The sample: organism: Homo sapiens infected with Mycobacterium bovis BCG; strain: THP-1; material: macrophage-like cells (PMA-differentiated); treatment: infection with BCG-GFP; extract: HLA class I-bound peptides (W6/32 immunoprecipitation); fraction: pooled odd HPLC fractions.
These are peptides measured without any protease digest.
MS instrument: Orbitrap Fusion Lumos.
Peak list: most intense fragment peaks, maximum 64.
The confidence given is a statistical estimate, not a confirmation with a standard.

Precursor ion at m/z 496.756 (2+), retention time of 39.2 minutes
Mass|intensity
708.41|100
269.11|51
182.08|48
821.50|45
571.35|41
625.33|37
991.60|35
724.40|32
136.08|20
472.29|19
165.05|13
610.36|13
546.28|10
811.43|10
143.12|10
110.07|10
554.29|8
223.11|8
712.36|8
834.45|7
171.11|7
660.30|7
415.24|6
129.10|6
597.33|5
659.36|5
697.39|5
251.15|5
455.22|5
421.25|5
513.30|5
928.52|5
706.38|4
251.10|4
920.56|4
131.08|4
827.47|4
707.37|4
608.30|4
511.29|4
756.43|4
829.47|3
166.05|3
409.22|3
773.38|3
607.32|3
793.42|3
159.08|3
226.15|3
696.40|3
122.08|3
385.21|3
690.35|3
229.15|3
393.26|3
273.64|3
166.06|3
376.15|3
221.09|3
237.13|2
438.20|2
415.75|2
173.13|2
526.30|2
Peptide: NPKDVAVSY (0.99)
Modifications: none
Calculated monoisotopic mass: 991.4975 Da
Neutral mass: 991.497 Da
Marked peaks:
269.11 → y(2)+
182.08 → y(1)+
625.33 → b(6)+
724.40 → b(7)+
136.08 → imm Y
610.36 → internal PKDVAV
811.43 → b(8)+
554.29 → b(5)+
597.33 → a(6)+
455.22 → b(4)+
706.38 → b(7)-H2O+
251.10 → y(2)-H2O+
707.37 → b(7)-NH3+
608.30 → b(6)-NH3+
511.29 → internal PKDVA
607.32 → b(6)-H2O+
793.42 → b(8)-H2O+
696.40 → a(7)+
385.21 → internal DVAV
438.20 → b(4)-NH3+
526.30 → a(5)+
Probable co-eluting peptide: YGLIHARY/2 at m/z 496.77, with b(2)+ 221.09, y(3)+ 409.22, y(4)+ 546.28, y(5)+ 659.36, y(7)+ 829.47